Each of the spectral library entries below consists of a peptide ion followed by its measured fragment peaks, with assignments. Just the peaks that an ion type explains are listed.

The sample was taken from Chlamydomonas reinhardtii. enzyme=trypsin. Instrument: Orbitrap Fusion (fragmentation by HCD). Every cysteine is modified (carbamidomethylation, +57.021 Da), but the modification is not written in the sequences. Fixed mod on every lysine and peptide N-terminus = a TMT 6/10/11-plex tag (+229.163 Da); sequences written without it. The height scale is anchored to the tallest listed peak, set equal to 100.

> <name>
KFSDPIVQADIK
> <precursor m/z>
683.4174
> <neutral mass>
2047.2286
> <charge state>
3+
       mass  Height (%)  assignment
===================================
    230.171           6   whole tag
    376.276          14          y1
    393.241           2   y5-H2O^2+
    411.269           2       b3^2+
    468.782         100       b4^2+
    489.361          20          y2
    517.309          13       b5^2+
    573.851          33       b6^2+
    604.389          15          y3
    623.386          22       b7^2+
    675.426          23          y4
    677.418           3 precursor-H2O^3+
    677.746           7 precursor-NH3^3+
    687.415          15       b8^2+
    722.936           5       b9^2+
    780.447          10      b10^2+
    785.474           3      y5-H2O
    786.460           6      y5-NH3
    803.485          21          y5
    902.553          16          y6
    936.558          12          b4
   1112.691          24          y8
   1118.694           2          a6
   1146.697           5          b6
   1245.764           3          b7
END
Estimated probability: 0.99

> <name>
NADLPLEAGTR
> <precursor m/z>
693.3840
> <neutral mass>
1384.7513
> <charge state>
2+
       mass  Height (%)  assignment
===================================
    158.091           6      y1-NH3
    175.119          17          y1
    230.171          25   whole tag
    316.163           8      y3-NH3
    340.186           6 PLE internal
    344.214          19          b1
    387.199           8      y4-NH3
    387.256           6          a2
    404.226          44          y4
    415.251          11          b2
    530.278          92          b3
    643.362          60          b4
    684.375          16 precursor-H2O^2+
    684.875          28 precursor-NH3^2+
    740.415           6          b5
    743.407          36          y7
    853.501          25          b6
    856.490         100          y8
    971.518          17          y9
    982.544          35          b7
   1042.557          23         y10
   1053.576          11          b8
   1110.604           7          b9
END
Estimated probability: 0.99

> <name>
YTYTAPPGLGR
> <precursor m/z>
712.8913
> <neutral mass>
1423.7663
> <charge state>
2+
       mass  Height (%)  assignment
===================================
    175.119          21          y1
    230.170          65   whole tag
    252.134           9 PPG internal
    365.241          20          a1
    393.234          41          b1
    482.272           6      y5-NH3
    494.282          27          b2
    499.300           7          y5
    579.327          44      y6-NH3
    596.353          54          y6
    629.352           7          a3
    657.347          23          b3
    667.389          24          y7
    703.887          29 precursor-H2O^2+
    740.386          10      b4-H2O
    758.394          51          b4
    768.438          27          y8
    801.437          12          a5
    811.418          16      b5-H2O
    829.431         100          b5
    926.481           6          b6
    931.501          37          y9
   1032.549          74         y10
   1080.549           9          b8
   1250.655           9         b10
END
Estimated probability: 0.99

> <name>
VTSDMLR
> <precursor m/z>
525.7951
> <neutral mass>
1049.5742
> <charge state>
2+
       mass  Height (%)  assignment
===================================
    104.053           5  immonium M
    112.087           2 immonium R-NH3
    158.093           8      y1-NH3
    175.119          39          y1
    230.171          19   whole tag
    271.177           7      y2-NH3
    288.203           3          y2
    301.244           9          a1
    304.115           2 TSD internal
    329.239          12          b1
    402.218           3      y3-NH3
    419.244          54          y3
    430.287           4          b2
    516.793           9 precursor-H2O^2+
    614.330           2      b4-H2O
    621.306           4          y5
    632.347         100          b4
    722.353          23          y6
    735.394           4          a5
    763.388          53          b5
    848.476           5          a6
    876.471          18          b6
END
Estimated probability: 0.99

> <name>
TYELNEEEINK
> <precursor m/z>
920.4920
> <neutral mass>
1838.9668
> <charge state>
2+
       mass  Height (%)  assignment
===================================
    230.170          75   whole tag
    303.224          10          a1
    331.218          30          b1
    376.276          31          y1
    466.288           7          a2
    490.319          38          y2
    494.282          18          b2
    595.330          17          a3
    603.404          27          y3
    623.325          63          b3
    732.445          24          y4
    736.408          28          b4
    850.452          25          b5
    861.489          23          y5
    911.487          53 precursor-H2O^2+
    911.982         100 precursor-NH3^2+
    951.498           8          a6
    979.494          23          b6
    990.531          22          y6
   1087.540           8      y7-NH3
   1104.576          37          y7
   1108.537          27          b7
   1217.659          33          y8
   1237.581          42          b8
   1346.704          20          y9
   1350.666          25          b9
   1464.707          11         b10
   1509.769          14         y10
END
Estimated probability: 0.99